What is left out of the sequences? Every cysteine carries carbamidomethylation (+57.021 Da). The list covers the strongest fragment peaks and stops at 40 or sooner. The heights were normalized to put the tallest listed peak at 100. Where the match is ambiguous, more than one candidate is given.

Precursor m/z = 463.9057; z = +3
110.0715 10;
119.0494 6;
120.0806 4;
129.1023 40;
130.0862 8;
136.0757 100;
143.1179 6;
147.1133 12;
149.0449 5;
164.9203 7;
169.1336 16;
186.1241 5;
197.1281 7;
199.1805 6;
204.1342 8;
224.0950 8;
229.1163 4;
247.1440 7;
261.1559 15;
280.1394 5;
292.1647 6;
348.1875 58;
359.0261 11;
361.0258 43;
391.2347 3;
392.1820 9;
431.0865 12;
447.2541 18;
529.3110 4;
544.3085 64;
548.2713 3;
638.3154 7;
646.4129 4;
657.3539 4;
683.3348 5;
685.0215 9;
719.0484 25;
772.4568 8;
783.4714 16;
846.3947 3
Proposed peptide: YKVEYYPVSGGK (near certain, 99%)
Modified residues: none; Monoisotopic mass: 1388.6976 Da; Precursor error: -1.7 ppm; Species: Mus musculus; Residues whose order the peaks leave open: Y1-K2, E4-Y5
Annotated peaks:
  136.0757 imm. Y
  544.3085 y6+
  348.1875 y4+
  129.1023 y1-H2O+
  447.2541 y5+
  169.1336 internal-PV-CO
  261.1559 y3+
  147.1133 y1+
  392.1820 internal-VEY
  130.0862 y1-NH3+
  204.1342 y2+
  197.1281 internal-PV
  292.1647 b2+
  186.1241 y2-H2O+
  683.3348 b5+
  229.1163 internal-VE
  391.2347 b3+
  846.3947 b6+

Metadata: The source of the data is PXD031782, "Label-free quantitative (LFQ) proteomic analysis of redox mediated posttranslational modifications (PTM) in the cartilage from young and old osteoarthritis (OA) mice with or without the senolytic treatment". Sample from Mus musculus. Recorded for this sample: strain: C57BL/6; material: knee joint cartilage; health: osteoarthritis (anterior cruciate ligament transection). Proteolytic enzyme: trypsin. For these measurements the instrument was Q Exactive HF.